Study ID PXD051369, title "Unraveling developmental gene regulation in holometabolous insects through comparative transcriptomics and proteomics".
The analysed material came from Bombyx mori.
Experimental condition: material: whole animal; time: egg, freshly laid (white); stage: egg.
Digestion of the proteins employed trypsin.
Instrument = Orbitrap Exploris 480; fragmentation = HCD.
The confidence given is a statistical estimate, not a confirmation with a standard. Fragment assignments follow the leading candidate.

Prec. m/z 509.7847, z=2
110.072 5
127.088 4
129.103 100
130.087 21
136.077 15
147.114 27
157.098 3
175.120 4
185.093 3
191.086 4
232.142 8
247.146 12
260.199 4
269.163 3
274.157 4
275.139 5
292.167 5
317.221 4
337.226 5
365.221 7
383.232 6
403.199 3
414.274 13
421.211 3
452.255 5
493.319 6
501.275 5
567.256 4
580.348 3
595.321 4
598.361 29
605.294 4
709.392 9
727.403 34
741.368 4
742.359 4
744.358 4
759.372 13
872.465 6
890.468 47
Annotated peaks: 129.10 [y1-H2O], 130.09 [y1-NH3], 136.08 [immonium Y], 147.11 [y1], 157.10 [internal SP-CO], 185.09 [internal SP], 260.20 [y2], 274.16 [b2-H2O], 275.14 [b2-NH3], 292.17 [b2], 317.22 [y3], 365.22 [internal PPGI], 403.20 [b3-H2O], 414.27 [y4], 421.21 [b3], 501.28 [precursor-NH3²⁺], 580.35 [y6-H2O], 598.36 [y6], 605.29 [b5], 709.39 [y7-H2O], 727.40 [y7], 741.37 [b7-H2O], 759.37 [b7], 872.47 [b8], 890.47 [y8]
Rank 1: KYESPPGIK
Est. probability: 0.99
Runners-up: none in contention
PTMs: none | Share of listed intensity explained: 83% | Bonds covered: 7 of 8 | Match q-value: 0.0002 | Species: Bombyx mori | Observed mass: 1017.555 Da | Order not shown by the fragments: S4-P5